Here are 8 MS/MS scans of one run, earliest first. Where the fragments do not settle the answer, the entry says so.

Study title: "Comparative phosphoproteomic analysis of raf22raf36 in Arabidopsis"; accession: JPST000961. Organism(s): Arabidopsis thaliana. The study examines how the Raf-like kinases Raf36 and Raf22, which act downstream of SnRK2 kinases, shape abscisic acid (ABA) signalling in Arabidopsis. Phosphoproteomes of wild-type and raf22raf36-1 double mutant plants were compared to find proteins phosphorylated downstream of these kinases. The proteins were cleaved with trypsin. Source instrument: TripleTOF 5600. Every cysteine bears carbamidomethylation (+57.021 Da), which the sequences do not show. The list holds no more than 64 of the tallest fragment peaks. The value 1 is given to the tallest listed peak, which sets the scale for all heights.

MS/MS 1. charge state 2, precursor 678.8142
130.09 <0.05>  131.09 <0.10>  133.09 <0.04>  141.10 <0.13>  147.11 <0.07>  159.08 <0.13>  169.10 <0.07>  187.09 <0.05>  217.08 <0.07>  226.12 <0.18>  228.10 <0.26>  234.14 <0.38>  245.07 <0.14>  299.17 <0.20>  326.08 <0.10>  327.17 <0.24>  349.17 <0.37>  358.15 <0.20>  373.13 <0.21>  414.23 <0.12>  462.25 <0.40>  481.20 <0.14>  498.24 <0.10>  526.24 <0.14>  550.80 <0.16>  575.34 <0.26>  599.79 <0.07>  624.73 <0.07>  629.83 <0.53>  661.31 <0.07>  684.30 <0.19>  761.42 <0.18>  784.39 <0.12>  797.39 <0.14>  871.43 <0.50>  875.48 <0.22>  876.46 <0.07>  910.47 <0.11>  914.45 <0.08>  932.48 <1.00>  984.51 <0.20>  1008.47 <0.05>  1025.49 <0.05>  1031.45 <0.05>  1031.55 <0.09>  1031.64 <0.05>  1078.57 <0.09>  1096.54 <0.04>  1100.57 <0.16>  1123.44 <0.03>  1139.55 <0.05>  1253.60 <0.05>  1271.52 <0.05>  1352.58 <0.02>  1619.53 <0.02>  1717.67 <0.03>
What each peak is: 147.11 is y1 +K; 234.14 is y2 +S; 349.17 is y3 +D; 462.25 is y4 +L; 575.34 is y5 +I; 761.42 is y6 +W; 875.48 is y7 +N; 932.48 is y8 +G; 1031.55 is y9 +V; 159.08 is b2 +SA; 326.08 is b3 +S[Phospho]; 1008.47 is b9; 1100.57 is y10-H3PO4; 550.80 is y10-H3PO4++; 228.10 is b3-H3PO4; 327.17 is b4-H3PO4; 498.24 is b6-H3PO4; 684.30 is b7-H3PO4; 797.39 is b8-H3PO4; 910.47 is b9-H3PO4; 1025.49 is b10-H3PO4; 629.83 is prec-H3PO4++; 358.15 is internal GNW
Match: SAS[Phospho]VGNWILDSK (99%)
Order not fixed by the main ion series: S1-A2

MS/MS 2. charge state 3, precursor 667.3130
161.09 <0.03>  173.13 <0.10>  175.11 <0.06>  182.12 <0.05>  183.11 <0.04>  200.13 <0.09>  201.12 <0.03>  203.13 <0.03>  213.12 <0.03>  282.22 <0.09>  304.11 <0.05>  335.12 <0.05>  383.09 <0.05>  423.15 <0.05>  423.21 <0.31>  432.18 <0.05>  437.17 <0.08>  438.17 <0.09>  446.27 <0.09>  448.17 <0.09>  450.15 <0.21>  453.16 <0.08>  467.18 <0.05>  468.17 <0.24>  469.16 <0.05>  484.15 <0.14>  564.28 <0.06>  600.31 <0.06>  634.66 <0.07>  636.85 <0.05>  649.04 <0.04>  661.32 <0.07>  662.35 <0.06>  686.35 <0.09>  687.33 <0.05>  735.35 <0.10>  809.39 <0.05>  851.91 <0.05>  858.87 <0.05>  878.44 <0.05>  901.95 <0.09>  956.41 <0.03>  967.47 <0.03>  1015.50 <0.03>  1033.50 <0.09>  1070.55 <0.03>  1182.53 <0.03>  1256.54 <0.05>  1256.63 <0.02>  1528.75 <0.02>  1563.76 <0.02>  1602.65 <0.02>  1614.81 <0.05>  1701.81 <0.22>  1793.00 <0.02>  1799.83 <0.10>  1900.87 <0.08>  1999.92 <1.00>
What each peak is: 446.27 is y4; 662.35 is y6 +SE; 735.35 is y12++; 1799.83 is y15 +SNE; 1900.87 is y16 +T; 201.12 is b2 +VT; 878.44 is y8-H3PO4; 1015.50 is y9-H3PO4; 686.35 is y12-H3PO4++; 1614.81 is y14-H3PO4; 1701.81 is y15-H3PO4; 901.95 is y16-H3PO4++; 183.11 is b2-H2O; 173.13 is a2; 634.66 is prec-H3PO4+++; 661.32 is prec-H2O+++; 1999.92 is prec
Match: VTSNEVTRHS[Phospho]FSESALR (85%); else VTSNEVT[Phospho]RHSFSESALR (5%)
Too few site-determining ions to place the modification firmly.
Order not fixed by the main ion series: S3-E5, V6-F11, S12-E13, S14-R17

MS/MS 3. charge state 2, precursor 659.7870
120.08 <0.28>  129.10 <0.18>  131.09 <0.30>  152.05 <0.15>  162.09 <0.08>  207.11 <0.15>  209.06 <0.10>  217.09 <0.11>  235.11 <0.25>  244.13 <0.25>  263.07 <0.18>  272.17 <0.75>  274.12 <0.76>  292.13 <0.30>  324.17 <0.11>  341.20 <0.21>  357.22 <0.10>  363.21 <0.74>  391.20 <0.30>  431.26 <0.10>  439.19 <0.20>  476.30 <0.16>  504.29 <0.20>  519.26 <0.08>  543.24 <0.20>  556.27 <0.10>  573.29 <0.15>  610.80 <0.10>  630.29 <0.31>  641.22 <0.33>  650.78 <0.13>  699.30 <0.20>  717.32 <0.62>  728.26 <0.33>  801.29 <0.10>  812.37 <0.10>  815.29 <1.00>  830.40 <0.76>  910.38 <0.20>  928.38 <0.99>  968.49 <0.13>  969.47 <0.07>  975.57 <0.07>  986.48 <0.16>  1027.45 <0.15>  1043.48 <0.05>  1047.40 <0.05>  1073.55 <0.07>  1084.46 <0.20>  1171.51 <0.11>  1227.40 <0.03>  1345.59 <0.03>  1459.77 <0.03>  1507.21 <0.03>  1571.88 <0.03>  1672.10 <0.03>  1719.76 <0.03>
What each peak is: 272.17 is y2 +PR; 641.22 is y5 +SDS[Phospho]; 728.26 is y6 +S; 815.29 is y7 +S; 928.38 is y8 +L; 1027.45 is y9 +V; 1084.46 is y10 +G; 1171.51 is y11 +S; 235.11 is b2 +FS; 292.13 is b3 +G; 391.20 is b4 +V; 504.29 is b5 +L; 1047.40 is b10; 341.20 is y3-H3PO4; 630.29 is y6-H3PO4; 717.32 is y7-H3PO4; 830.40 is y8-H3PO4; 910.38 is y8-H2O; 986.48 is y10-H3PO4; 217.09 is b2-H2O; 274.12 is b3-H2O; 610.80 is prec-H3PO4++; 650.78 is prec-H2O++; 244.13 is internal SGV; 357.22 is internal SGVL; 120.08 is immonium F
Match: FSGVLSSSDS[Phospho]PR (98%)
Order not fixed by the main ion series: S8-S10, P11-R12

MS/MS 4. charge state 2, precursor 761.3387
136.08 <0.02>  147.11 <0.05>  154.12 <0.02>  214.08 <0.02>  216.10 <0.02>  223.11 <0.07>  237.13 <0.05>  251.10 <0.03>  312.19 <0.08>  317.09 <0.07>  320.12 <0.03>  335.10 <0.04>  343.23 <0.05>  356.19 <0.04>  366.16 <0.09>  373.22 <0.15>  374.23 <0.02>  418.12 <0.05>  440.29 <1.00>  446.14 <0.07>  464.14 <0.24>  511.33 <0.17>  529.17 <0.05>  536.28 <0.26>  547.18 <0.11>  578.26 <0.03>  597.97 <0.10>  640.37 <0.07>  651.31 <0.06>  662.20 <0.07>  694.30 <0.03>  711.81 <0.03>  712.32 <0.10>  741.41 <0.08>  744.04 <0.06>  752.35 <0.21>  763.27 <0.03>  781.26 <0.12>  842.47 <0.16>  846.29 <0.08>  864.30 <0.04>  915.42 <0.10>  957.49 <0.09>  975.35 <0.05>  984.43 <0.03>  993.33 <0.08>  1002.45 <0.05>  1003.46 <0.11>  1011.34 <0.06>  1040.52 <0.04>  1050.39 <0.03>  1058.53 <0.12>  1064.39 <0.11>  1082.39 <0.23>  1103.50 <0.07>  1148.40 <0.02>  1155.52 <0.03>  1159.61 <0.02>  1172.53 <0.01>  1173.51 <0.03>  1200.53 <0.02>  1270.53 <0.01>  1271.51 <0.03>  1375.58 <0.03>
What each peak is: 147.11 is y1 +K; 440.29 is y4 +VPP; 511.33 is y5 +A; 1011.34 is b8; 1082.39 is b9 +A; 1375.58 is b12 +VPP; 993.33 is b8-H2O; 984.43 is b9-H3PO4; 1064.39 is b9-H2O; 752.35 is prec-H2O++; 136.08 is immonium Y
Match: AFSDM[Oxidation]S[Phospho]LYAVPPK (40%); else AFS[Phospho]DM[Oxidation]SLYAVPPK (20%); else AFSDM[Oxidation]SLY[Phospho]AVPPK (10%); else AFS[Phospho]DM[Oxidation]SLYAPVPK (5%); else another sequence or form (25%)

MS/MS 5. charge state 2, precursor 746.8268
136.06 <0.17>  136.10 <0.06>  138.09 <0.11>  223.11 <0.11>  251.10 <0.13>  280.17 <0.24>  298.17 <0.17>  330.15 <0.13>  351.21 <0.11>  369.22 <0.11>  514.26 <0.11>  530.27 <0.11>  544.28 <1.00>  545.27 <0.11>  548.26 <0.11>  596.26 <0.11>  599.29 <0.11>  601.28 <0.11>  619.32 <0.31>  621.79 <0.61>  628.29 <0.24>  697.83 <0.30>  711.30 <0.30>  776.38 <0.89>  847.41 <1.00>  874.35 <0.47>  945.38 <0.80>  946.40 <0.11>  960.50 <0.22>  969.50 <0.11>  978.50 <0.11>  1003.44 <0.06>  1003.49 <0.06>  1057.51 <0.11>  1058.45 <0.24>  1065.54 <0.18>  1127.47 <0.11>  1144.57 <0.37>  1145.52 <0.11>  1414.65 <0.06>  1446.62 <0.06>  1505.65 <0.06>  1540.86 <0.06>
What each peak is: 544.28 is y5; 874.35 is y7 +YS[Phospho]; 945.38 is y8 +A; 1058.45 is y9 +I; 621.79 is y11++ +PS; 251.10 is b2 +YS; 548.26 is b5 +PSI; 619.32 is b6 +A; 776.38 is y7-H3PO4; 847.41 is y8-H3PO4; 960.50 is y9-H3PO4; 1127.47 is y10-H2O; 1144.57 is y11-H3PO4; 330.15 is b3-H2O; 530.27 is b5-H2O; 223.11 is a2; 697.83 is prec-H3PO4++; 280.17 is internal PSI-H2O; 298.17 is internal PSI
Match: YSPSIAYS[Phospho]PSNAR (90%)
Order not fixed by the main ion series: Y1-S2, P3-S4, Y7-S8, P9-R13

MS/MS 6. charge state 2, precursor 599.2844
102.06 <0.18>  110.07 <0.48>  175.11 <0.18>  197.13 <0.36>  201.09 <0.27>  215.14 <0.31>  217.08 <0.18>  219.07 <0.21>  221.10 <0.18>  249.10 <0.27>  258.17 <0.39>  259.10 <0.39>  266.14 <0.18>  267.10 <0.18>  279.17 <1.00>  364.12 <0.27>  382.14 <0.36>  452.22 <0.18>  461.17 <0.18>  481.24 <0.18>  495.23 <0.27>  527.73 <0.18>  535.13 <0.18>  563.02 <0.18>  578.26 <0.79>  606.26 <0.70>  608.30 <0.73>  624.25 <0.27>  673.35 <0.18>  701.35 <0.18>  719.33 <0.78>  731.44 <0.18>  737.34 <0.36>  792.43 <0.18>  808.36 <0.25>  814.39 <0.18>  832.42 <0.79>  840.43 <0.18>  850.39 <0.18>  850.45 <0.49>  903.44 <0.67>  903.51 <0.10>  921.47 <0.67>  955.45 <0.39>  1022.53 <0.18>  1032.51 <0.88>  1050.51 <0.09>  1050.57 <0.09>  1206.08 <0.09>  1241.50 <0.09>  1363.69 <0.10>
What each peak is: 955.45 is y8; 624.25 is b5; 737.34 is b6 +L; 850.45 is b7 +L; 921.47 is b8 +A; 1050.51 is b9 +E; 259.10 is y2-H2O; 606.26 is b5-H2O; 719.33 is b6-H2O; 832.42 is b7-H2O; 903.44 is b8-H2O; 452.22 is b8-H2O++; 1032.51 is b9-H2O; 215.14 is a2; 201.09 is internal AE; 382.14 is internal DEH; 110.07 is immonium H
Match: EIDEHLLAEE (98%)
Order not fixed by the main ion series: E1-I2, D3-H5

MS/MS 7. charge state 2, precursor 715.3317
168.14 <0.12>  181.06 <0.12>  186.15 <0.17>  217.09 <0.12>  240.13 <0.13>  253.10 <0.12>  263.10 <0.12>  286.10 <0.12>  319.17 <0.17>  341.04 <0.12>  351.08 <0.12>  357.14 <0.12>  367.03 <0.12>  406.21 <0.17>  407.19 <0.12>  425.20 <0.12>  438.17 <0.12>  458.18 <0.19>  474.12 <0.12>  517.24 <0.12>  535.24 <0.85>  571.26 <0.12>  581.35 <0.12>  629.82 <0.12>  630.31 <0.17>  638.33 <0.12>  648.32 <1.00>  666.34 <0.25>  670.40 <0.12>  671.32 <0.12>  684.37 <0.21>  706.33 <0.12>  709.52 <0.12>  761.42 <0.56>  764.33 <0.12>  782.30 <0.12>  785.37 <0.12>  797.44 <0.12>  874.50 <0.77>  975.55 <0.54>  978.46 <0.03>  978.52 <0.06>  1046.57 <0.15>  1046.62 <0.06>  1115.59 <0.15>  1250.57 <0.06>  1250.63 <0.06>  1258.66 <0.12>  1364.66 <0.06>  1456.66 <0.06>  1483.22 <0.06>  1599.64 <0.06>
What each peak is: 319.17 is y3 +SGR; 406.21 is y4 +S; 535.24 is y5 +E; 648.32 is y6 +I; 761.42 is y7 +L; 874.50 is y8 +L; 975.55 is y9 +T; 1046.57 is y10 +A; 517.24 is y5-H2O; 630.31 is y6-H2O; 1115.59 is y11-H3PO4; 286.10 is b3-H3PO4; 357.14 is b4-H3PO4; 458.18 is b5-H3PO4; 571.26 is b6-H3PO4; 764.33 is b7-H2O; 797.44 is b8-H3PO4; 666.34 is prec-H3PO4++; 706.33 is prec-H2O++
Match: SES[Phospho]ATLLIESSGR (55%); else S[Phospho]ESATLLIESSGR (40%)
Too few site-determining ions to place the modification firmly.
From protein: Mediator of RNA polymerase II transcription subunit 17 (MED17, F4K460)

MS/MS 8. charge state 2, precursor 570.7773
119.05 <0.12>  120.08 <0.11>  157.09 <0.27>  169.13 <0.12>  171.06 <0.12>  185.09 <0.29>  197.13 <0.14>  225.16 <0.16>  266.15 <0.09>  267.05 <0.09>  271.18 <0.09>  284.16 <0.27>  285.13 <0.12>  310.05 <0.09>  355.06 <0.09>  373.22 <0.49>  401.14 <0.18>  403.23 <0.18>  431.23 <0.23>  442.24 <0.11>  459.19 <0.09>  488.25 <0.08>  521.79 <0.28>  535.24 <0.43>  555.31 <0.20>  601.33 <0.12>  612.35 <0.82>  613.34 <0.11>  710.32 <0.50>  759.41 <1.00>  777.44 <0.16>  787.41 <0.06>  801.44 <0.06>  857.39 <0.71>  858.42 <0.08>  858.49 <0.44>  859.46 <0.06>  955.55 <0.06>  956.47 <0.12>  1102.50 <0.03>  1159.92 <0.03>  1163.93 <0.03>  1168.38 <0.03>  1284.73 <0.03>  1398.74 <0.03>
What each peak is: 373.22 is y3 +PTR; 710.32 is y6 +GLS[Phospho]; 857.39 is y7 +F; 956.47 is y8 +V; 185.09 is b2 +SP; 284.16 is b3 +V; 431.23 is b4 +F; 488.25 is b5 +G; 601.33 is b6 +L; 442.24 is y4-H3PO4; 555.31 is y5-H3PO4; 612.35 is y6-H3PO4; 759.41 is y7-H3PO4; 858.49 is y8-H3PO4; 955.55 is y9-H3PO4; 266.15 is b3-H2O; 157.09 is a2; 403.23 is a4; 521.79 is prec-H3PO4++; 120.08 is immonium F
Match: SPVFGLS[Phospho]PTR (99%)
Order not fixed by the main ion series: S1-P2, P8-R10